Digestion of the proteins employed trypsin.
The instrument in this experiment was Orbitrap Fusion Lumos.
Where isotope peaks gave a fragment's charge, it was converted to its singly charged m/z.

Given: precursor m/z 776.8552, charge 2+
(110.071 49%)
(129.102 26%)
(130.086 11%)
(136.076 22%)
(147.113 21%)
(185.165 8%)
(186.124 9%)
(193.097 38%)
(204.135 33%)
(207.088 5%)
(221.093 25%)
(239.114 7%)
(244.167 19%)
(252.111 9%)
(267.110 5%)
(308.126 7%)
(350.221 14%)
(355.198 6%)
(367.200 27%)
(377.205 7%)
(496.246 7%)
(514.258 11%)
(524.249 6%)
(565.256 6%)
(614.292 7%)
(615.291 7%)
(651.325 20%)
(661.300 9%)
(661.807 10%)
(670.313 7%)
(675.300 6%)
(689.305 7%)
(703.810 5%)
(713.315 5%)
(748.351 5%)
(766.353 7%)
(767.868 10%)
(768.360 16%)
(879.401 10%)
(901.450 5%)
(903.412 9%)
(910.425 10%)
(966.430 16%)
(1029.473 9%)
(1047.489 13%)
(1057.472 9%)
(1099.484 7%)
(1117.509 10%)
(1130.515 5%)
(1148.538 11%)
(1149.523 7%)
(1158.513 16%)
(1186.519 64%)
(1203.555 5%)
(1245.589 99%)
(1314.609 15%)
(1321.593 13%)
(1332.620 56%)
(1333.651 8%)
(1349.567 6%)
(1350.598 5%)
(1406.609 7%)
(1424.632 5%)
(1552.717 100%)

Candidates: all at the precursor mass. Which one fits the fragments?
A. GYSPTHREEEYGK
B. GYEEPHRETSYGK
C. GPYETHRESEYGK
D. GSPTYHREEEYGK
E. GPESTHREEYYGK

Candidate A, GYSPTHREEEYGK.

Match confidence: high, 99%
Peak labels:
| m/z | ion |
|---|---|
| 110.071 | imm(H) |
| 129.102 | y1-H2O |
| 130.086 | y1-NH3 |
| 136.076 | imm(Y) |
| 147.113 | y1 |
| 186.124 | y2-H2O |
| 193.097 | a2 |
| 204.135 | y2 |
| 221.093 | b2 |
| 239.114 | int. TH |
| 308.126 | b3 |
| 367.200 | y3 |
| 496.246 | y4 |
| 524.249 | y8^2 |
| 614.292 | y10-H2O^2 |
| 675.300 | b11^2 |
| 703.810 | b12^2 |
| 748.351 | y12^2 |
| 910.425 | y7 |
| 1029.473 | y8-H2O |
| 1047.489 | y8 |
| 1057.472 | b9 |
| 1130.515 | y9-H2O |
| 1148.538 | y9 |
| 1186.519 | b10 |
| 1245.589 | y10 |
| 1314.609 | y11-H2O |
| 1321.593 | a11 |
| 1332.620 | y11 |
| 1349.567 | b11 |
| 1406.609 | b12 |
| 1552.717 | precursor |